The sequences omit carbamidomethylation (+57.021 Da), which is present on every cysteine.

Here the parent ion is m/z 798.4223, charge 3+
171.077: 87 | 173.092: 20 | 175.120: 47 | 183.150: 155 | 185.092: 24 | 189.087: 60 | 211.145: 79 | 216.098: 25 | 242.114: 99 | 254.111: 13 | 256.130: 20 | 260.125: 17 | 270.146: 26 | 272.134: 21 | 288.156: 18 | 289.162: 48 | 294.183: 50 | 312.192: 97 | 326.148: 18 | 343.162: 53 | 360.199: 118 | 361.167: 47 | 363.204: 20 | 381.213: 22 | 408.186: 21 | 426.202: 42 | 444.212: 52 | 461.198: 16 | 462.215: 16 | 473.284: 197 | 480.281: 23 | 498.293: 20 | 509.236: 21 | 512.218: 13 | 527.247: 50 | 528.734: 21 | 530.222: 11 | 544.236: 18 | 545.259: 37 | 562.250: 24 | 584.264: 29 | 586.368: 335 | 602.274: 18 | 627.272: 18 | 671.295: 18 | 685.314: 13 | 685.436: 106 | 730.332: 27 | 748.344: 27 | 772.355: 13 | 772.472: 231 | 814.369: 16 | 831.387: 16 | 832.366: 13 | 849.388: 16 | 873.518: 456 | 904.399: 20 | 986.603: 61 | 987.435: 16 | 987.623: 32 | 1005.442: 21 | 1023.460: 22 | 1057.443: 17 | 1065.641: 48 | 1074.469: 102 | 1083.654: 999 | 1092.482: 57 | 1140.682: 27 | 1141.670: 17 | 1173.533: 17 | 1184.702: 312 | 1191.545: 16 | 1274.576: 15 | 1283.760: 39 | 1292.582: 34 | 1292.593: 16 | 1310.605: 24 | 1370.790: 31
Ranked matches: {"STATTTGSTNTSVTPITSVLIANR": "secure"}
Precursor mass error: +0.2 ppm
Backbone bonds with an ion: 15 of 23
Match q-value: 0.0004
Organism: Sordaria macrospora
Neutral mass: 2392.245 Da
Order not shown by the fragments: S1-T2, T4-T11
Peak annotations: y1 175.120, y2 289.162, y3 360.199, y4 473.284, y5 586.368, y6 685.436, y7 772.472, y8 873.518, y9 986.603, y10 1083.654, y11 1184.702, y12 1283.760, b2 189.087, b3 260.125, b11 1023.460, b14 1310.605, y2-NH3 272.134, y10-H2O 1065.641, b2-H2O 171.077, b3-H2O 242.114, b4-H2O 343.162, b5-H2O 444.212, b6-H2O 545.259, b7-H2O 602.274, b10-H2O 904.399, b11-H2O 1005.442, b12-H2O 1092.482, b13-H2O 1191.545, b14-H2O 1292.593, internal TA 173.092, internal PI-CO 183.150, internal PI 211.145, internal TN 216.098, internal TSV-H2O 270.146, internal TSV 288.156, internal TPI-H2O 294.183, internal TPI 312.192, internal PITSV 498.293

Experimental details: The material is from Sordaria macrospora. Experimental condition: material: mycelium; medium: Sordaria Westergaard's medium with 50 nM biotin and 40 mg/L arginine; time: 4 days growth; treatment: biotin boost 10 µM, 30 min; extract: biotin affinity purification (Strep-Tactin). Protease used: trypsin. The experiment used Q Exactive HF as its mass spectrometer. Peaks come from MaxQuant's processed lists, in which most multiply charged fragments are given as 1+.